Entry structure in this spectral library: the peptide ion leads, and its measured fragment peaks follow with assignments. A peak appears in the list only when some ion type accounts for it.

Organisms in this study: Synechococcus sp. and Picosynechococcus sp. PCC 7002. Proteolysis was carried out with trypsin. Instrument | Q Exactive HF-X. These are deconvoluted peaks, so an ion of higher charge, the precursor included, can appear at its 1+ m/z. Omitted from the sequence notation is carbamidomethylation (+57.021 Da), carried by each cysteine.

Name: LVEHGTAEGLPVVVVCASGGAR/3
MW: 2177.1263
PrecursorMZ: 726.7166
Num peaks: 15
246.154 11 y2
296.196 27 internal-PVV
360.200 13 y4
447.230 20 y5
518.267 30 y6
678.297 78 y7
777.364 71 y8
876.431 59 y9
894.425 43 b9
975.502 39 y10
979.515 16 a10
1007.514 100 b10
1171.620 13 y12
1203.634 17 b12
1302.709 11 b13
Conf.: 99%